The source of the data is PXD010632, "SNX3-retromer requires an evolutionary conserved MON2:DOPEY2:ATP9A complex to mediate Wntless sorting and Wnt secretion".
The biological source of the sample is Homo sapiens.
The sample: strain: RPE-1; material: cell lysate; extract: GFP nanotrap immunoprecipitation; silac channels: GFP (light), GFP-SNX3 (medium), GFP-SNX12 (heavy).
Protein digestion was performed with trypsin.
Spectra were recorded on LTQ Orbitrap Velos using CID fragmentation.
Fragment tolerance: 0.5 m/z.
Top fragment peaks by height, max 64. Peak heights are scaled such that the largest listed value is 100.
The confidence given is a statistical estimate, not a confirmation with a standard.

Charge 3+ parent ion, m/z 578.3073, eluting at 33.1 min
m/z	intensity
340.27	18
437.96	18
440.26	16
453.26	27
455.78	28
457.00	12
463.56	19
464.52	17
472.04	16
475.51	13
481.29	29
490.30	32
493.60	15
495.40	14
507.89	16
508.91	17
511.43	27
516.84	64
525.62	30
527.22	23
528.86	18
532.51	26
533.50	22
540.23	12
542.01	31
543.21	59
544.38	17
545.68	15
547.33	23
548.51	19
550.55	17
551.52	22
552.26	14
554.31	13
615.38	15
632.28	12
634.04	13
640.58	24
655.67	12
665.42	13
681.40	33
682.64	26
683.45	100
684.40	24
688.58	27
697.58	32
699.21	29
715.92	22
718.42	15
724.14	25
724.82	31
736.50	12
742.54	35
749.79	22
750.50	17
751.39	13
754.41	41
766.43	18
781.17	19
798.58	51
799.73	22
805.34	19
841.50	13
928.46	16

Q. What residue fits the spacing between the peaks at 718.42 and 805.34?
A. Gap 86.92: serine (S), residue mass 87.03.

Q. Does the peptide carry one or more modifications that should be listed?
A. Yes, the following: a heavy SILAC label on K1 and a heavy SILAC label on K17.

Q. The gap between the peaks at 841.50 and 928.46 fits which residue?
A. A residue mass of 87.03, that of serine (S), matches the observed gap of 86.96.

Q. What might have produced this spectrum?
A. K[Label:13C(6)15N(2)]LPAENGSSSAETLNAK[Label:13C(6)15N(2)]
P(correct): 99%
Lower-ranked matches: -

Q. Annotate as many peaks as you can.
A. 340.27 -> y3, 453.26 -> y4, 490.30 -> b10^2, 516.84 -> b11-H2O^2, 525.62 -> b11^2, 547.33 -> b5, 554.31 -> y5, 683.45 -> y6, 684.40 -> y6 iso1, 697.58 -> b14^2, 718.42 -> b7, 742.54 -> y15^2, 754.41 -> y7, 805.34 -> b8, 841.50 -> y8, 928.46 -> y9

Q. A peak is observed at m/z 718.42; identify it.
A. m/z 718.42 is labelled b7, which refers to the first 7 residues (KLPAENG), charge 1+.

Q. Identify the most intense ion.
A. At m/z 683.45 the ion is y6, which denotes the last 6 residues (ETLNAK), charge 1+.

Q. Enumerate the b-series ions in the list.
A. b5, b7, b8, b10, b11 and b14.

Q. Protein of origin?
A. Myosin light chain kinase, smooth muscle (MYLK, Q15746), residues 990 to 1006.